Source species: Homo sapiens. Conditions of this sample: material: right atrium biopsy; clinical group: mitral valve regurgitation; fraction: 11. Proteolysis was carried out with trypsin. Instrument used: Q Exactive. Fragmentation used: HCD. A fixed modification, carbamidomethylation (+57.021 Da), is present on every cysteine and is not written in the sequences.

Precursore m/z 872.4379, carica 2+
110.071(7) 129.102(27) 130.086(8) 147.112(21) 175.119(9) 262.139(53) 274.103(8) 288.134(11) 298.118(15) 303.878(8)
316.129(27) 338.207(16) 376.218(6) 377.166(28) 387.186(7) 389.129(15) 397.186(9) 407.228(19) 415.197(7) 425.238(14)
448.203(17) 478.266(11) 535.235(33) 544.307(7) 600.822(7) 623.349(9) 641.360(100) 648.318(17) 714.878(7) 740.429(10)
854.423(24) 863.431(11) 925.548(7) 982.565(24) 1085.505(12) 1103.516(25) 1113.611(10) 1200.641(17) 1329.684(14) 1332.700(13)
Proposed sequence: EWVESMGGKVPPATQK [near certain, 99%]
Molecular formula: C77H122N20O24S; Share of listed intensity explained: 57%; Bonds covered: 11 of 15; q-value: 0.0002; Measured neutral mass: 1742.861 Da
Annotated peaks:
110.071(7)[?] 129.102(27)[y1-H2O] 130.086(8)[y1-NH3] 147.112(21)[y1] 175.119(9)[?] 262.139(53)[?] 274.103(8)[?] 288.134(11)[a2] 298.118(15)[b2-H2O] 303.878(8)[?]
316.129(27)[b2] 338.207(16)[?] 376.218(6)[y3] 377.166(28)[?] 387.186(7)[?] 389.129(15)[?] 397.186(9)[b3-H2O] 407.228(19)[?] 415.197(7)[b3] 425.238(14)[?]
448.203(17)[?] 478.266(11)[?] 535.235(33)[?] 544.307(7)[y5] 600.822(7)[y12(2+)] 623.349(9)[y6-H2O] 641.360(100)[y6] 648.318(17)[?] 714.878(7)[y14(2+)] 740.429(10)[y7]
854.423(24)[?] 863.431(11)[precursor-H2O(2+)] 925.548(7)[y9] 982.565(24)[y10] 1085.505(12)[b10-H2O] 1103.516(25)[b10] 1113.611(10)[y11] 1200.641(17)[y12] 1329.684(14)[y13] 1332.700(13)[?]